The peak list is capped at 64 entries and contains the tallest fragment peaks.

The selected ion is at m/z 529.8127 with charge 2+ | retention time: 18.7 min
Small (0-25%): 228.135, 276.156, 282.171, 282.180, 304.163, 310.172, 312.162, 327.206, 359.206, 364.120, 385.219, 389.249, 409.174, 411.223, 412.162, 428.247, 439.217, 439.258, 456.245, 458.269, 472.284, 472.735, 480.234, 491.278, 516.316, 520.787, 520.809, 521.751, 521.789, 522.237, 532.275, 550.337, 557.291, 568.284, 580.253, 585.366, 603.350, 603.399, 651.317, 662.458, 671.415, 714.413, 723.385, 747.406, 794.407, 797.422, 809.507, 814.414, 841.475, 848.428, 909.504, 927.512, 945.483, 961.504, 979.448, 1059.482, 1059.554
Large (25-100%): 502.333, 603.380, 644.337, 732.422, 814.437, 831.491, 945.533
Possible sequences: {"LNVETLITR": "firm, 99%"}
Modifications: none | Chemical formula: C46H83N13O15 | Share of listed intensity explained: 55% | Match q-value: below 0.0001 | Protein match: Sodium/hydrogen exchanger (Amuc_1278, B2URL8) | Species: Akkermansia muciniphila | Neutral mass: 1057.611 Da | Order not shown by the fragments: I7-R9
Fragment assignments:
y3+ +ITR	389.249
y4+ +L	502.333
y5+ +T	603.380
y6+ +E	732.422
y7+ +V	831.491
y8+ +N	945.533
b2+ +LN	228.135
b3+ +V	327.206
b4+ +E	456.245
b5+ +T	557.291
y5-H2O+	585.366
y6-H2O+	714.413
b3-NH3+	310.172
b4-NH3+	439.217
a4+	428.247
p-H2O++	520.809
Likely also present: VFGLDGIPSR/2 at m/z 530.79, with b3+ 304.163, y4+ 472.284, b5+ 532.275, y6+ 644.337, y8+ 814.437, y9+ 961.504

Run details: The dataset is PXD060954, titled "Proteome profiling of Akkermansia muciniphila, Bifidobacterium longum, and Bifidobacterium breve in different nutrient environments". Taxon: Akkermansia muciniphila ATCC BAA-835. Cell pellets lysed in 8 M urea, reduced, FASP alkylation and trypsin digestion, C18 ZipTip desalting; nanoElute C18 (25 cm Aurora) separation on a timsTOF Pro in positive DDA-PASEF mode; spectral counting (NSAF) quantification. The sample: strain: ATCC BAA-835; treatment: monoculture; medium: BHI base medium; material: cell pellet; time: 24 h. Protease used: trypsin. Instrument used: timsTOF Pro.